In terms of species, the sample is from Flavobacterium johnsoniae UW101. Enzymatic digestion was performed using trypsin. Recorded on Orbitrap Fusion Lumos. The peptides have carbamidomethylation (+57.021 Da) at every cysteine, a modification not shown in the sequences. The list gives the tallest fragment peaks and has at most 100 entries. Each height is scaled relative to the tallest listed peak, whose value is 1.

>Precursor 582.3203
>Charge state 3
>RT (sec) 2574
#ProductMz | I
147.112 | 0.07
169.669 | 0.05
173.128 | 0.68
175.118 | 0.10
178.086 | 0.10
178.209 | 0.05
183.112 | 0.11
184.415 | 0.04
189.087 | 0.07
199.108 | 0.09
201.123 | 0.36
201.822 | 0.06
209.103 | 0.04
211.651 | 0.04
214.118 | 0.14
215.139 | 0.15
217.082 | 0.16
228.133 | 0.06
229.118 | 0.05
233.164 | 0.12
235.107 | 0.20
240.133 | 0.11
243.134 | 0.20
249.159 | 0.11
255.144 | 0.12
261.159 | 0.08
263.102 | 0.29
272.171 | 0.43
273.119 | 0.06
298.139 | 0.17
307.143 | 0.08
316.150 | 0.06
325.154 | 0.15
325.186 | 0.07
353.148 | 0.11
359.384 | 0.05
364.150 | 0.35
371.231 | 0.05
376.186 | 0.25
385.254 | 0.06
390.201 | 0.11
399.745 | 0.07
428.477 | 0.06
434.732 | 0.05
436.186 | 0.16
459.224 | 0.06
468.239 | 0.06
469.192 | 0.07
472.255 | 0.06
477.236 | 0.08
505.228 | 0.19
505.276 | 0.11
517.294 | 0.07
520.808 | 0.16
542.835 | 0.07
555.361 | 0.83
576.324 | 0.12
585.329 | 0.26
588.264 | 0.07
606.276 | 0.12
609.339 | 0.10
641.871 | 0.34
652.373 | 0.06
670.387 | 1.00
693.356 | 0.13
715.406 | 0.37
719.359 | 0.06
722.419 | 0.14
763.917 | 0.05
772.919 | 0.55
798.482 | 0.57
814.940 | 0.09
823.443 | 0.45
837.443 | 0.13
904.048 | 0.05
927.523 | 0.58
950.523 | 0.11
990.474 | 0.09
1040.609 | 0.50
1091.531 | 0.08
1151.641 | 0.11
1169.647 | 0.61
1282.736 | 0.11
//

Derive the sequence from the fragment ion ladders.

A neutral mass of 1743.939 Da follows from the precursor at m/z 582.3203 with charge 3+.

The y ions, taken from the C-terminus, build up from water plus a proton (19.018):
y1 175.118: +156.100 = R
y2 272.171: +97.053 = P
y3 385.254: +113.083 = L/I
y5 555.361: +170.107 = possibly A + V, or G + L/I (order not shown)
y6 670.387: +115.026 = perhaps D
y7 798.482: +128.095 = K
y8 927.523: +129.041 = E
y9 1040.609: +113.086 = L/I
y10 1169.647: +129.038 = E
y11 1282.736: +113.089 = L/I
Gap from the last y ion to MH+: 462.21 = a gap that this step does not resolve

We read the b series from the N-terminus, starting from a proton (1.007):
b2 201.123: +200.116 = possibly L/I + S, or T + V (order not shown)
b3 316.150: +115.027 = D

Given the precursor mass, the b ion at 316.150 and the y ion at 1282.736 break bonds that are 147.07 apart: F

That gives [gap 200.116]DFLELEK[gap 115.026][gap 170.107]LPR; these steps do not settle the rest. L = Leu or Ile.

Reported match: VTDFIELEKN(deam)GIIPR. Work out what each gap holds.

200.116: VT, 200.116 by calculation
115.026: N(deam), 115.027 by calculation
170.107: GI, 170.106 by calculation
Its calculated mass is 1743.941 Da, and the precursor gives 1743.939.

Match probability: 99%
Peak assignments: a2 = 173.13; y1 = 175.12; b2-H2O = 183.11; int. TD-CO = 189.09; b2 = 201.12; int. IE-CO = 215.14; int. TD = 217.08; int. FI-CO = 233.16; int. DF-CO = 235.11; int. IE = 243.13; y2-NH3 = 255.14; int. FI = 261.16; int. DF = 263.10; y2 = 272.17; b3-H2O = 298.14; b3 = 316.15; int. TDF = 364.15; int. LEK = 371.23; int. DFI = 376.19; y3 = 385.25; int. FIE = 390.20; y7²⁺ = 399.75; int. TDFI = 477.24; int. DFIE = 505.23; y9²⁺ = 520.81; y5 = 555.36; y10²⁺ = 585.33; y11²⁺ = 641.87; y6 = 670.39; y12²⁺ = 715.41; y13-H2O²⁺ = 763.92; y13²⁺ = 772.92; y7 = 798.48; y14²⁺ = 823.44; y8 = 927.52; y9 = 1040.61; y10-H2O = 1151.64; y10 = 1169.65; y11 = 1282.74